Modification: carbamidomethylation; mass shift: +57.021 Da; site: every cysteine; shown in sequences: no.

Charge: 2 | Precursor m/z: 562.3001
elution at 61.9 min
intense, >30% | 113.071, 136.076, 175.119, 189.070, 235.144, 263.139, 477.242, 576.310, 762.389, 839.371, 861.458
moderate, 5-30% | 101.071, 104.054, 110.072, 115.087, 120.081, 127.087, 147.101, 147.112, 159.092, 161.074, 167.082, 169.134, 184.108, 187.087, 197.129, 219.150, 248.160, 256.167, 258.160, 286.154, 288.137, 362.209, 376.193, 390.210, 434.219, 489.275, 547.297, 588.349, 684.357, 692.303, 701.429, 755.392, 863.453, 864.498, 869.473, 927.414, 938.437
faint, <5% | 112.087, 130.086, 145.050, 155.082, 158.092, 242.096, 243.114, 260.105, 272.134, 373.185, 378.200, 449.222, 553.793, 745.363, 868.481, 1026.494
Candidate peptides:
1) VYVWVTSNR, probability 0.99
Modifications: none; Formula: C52H78N14O14; Theoretical neutral mass: 1122.5822 Da; Matched intensity: 53%; Bonds covered: 6 of 8; Species: Chlamydomonas reinhardtii; Precursor neutral mass: 1122.586 Da
Fragment ions: 112.087: imm. R-NH3, 136.076: imm. Y, 158.092: y1-NH3, 159.092: imm. W, 175.119: y1, 235.144: a2, 258.160: int(VW-CO), 263.139: b2, 272.134: y2-NH3, 286.154: int(VW), 362.209: b3, 373.185: y6-NH3(2+), 376.193: y3, 477.242: y4, 576.310: y5, 745.363: y6-NH3, 762.389: y6, 861.458: y7

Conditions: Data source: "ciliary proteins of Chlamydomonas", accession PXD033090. The origin of the sample is Chlamydomonas reinhardtii. Recorded for this sample: strain: 21gr (CC-1690, mt+); genotype: wild type; material: cilia. Proteolysis was carried out with trypsin. The mass spectrometer used was Q Exactive HF, with HCD as the fragmentation method.